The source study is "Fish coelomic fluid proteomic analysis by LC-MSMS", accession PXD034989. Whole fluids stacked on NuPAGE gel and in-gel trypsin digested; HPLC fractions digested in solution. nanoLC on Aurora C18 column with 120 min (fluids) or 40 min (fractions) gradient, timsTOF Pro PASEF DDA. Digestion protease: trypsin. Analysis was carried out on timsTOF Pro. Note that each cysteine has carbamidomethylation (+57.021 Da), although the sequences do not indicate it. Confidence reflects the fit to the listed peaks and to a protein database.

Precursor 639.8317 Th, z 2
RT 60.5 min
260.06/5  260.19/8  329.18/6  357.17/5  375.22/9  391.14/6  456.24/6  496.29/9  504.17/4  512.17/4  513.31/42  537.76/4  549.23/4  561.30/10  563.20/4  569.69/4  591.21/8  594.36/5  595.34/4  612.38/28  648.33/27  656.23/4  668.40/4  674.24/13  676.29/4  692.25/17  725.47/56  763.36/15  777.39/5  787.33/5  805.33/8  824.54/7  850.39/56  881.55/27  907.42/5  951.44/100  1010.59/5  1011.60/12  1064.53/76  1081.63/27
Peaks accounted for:
y2 260.19
y3 375.22
y4 561.30
y5 648.33
y6 763.36
y7 850.39
y8 951.44
y9 1064.53
internal TSDS 391.14
internal DSWD 504.17
Peptide call: TLITSDSWDLK
Match probability: 99%
PTMs: none | Chemical formula: C57H91N13O20 | Calculated monoisotopic mass: 1277.6503 Da | Mass error: -1.2 ppm | Bond coverage: 8 of 10 | Measured neutral mass: 1277.649 Da
Apparently also in the isolation window: VVAEGVLVPLQR (2+, m/z 640.39): b5 456.24, y4 513.31, y5 612.38, b7 668.40, y6 725.47, y7 824.54, y8 881.55, y9 1010.59, y10 1081.63